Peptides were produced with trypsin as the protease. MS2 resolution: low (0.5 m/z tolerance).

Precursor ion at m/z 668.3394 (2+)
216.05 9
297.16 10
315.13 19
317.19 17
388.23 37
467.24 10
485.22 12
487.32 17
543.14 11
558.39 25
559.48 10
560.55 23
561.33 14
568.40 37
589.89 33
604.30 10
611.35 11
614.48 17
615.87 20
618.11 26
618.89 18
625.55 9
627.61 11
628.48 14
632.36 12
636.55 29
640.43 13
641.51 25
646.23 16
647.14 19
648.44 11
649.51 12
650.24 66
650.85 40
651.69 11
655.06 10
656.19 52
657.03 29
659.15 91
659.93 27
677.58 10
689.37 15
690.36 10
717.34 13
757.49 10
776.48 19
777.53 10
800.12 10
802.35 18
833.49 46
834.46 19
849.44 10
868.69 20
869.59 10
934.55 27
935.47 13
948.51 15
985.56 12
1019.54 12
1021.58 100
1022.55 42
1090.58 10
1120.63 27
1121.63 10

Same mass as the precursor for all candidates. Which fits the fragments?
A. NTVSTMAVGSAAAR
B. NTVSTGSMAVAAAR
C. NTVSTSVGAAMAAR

Chosen: B (NTVSTGSMAVAAAR).

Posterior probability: 99%
Annotated peaks: 216.05 is b2, 297.16 is b3-H2O, 315.13 is b3, 317.19 is y3, 388.23 is y4, 485.22 is b5-H2O, 487.32 is y5, 558.39 is y6, 559.48 is y6 M+1, 611.35 is y13++, 659.15 is precursor-H2O++, 689.37 is y7, 776.48 is y8, 777.53 is y8 M+1, 833.49 is y9, 834.46 is y9 M+1, 849.44 is b9, 934.55 is y10, 935.47 is y10 M+1, 948.51 is b10, 1019.54 is b11, 1021.58 is y11, 1022.55 is y11 M+1, 1090.58 is b12, 1120.63 is y12, 1121.63 is y12 M+1